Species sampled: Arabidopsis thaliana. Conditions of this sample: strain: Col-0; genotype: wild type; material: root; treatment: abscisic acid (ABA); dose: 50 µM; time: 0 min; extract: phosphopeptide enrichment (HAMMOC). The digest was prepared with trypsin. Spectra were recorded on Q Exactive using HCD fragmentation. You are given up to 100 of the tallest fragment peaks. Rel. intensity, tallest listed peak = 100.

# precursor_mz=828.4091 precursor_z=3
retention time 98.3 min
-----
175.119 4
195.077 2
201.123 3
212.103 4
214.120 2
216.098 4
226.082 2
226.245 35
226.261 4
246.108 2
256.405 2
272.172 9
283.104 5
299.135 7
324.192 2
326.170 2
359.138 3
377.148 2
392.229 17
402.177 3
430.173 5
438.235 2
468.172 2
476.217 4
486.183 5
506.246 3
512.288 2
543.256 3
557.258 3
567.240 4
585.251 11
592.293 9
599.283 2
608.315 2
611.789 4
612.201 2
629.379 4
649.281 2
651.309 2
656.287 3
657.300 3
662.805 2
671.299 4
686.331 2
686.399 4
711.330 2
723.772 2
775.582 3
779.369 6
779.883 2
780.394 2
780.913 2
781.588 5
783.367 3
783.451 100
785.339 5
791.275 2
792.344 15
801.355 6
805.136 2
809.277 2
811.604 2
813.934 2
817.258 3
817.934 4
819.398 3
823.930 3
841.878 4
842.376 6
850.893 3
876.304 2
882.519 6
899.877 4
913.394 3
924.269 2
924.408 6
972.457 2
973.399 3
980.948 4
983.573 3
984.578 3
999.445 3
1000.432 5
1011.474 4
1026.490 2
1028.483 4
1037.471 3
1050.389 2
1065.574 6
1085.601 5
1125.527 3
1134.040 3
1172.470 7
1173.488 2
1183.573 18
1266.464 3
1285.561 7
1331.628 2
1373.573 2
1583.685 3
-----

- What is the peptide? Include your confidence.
  #1 DSGPEVAEQSGDISQTVPGPLFPR: very high

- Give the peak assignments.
  175.119 is y1; 272.172 is y2; 629.379 is y5; 686.399 is y6; 783.451 is y7; 392.229 is y7(2+); 882.519 is y8; 983.573 is y9; 486.183 is b5; 585.251 is b6; 656.287 is b7; 785.339 is b8; 913.394 is b9; 1000.432 is b10; 1172.470 is b12; 1285.561 is b13; 468.172 is b5-18; 567.240 is b6-18; 1583.685 is b16-18; 557.258 is a6; 326.170 is internal-PEV; 512.288 is internal-PGPLF; 984.578 is y9 13C

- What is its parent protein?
  Protein MOR1 (MOR1, Q94FN2), residues 1414 to 1437 (not unique: other genes encoding it, 2).